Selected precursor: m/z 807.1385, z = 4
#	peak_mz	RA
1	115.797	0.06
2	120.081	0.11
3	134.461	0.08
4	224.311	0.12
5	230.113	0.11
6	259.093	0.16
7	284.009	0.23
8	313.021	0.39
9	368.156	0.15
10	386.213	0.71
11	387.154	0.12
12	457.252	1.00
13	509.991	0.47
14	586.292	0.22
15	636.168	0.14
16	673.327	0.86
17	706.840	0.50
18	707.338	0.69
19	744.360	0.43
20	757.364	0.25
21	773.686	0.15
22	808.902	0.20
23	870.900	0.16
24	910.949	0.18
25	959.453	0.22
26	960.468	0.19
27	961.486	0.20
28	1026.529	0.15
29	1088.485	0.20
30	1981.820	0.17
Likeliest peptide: LLPPNSFEGAEEEAVQTPAGVESGAASEAPGGR picked at isotope +1, probability 0.90
Chemical formula: C137H214N38O52
Calculated mass: 3223.5269 Da
Explained intensity: 65%
Cleavages seen: 10 of 32
Protein: LBH domain-containing protein 1 (LBHD1, Q9BQE6)
Neutral mass: 3224.525 Da (M+1 peak)
Fragment assignments: y4 (386.213) | y5 (457.252) | y6 (586.292) | y7 (673.327) | y8 (744.360) | y11 (959.453) | y12 (1088.485) | y16(2+) (706.840) | y17(2+) (757.364) | b10 (1026.529) | internal QT (230.113) | internal EE (259.093) | Imm-F (120.081) | y16(2+) iso1 (707.338)

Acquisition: Sample: Homo sapiens. For these spectra the fragmentation method was HCD.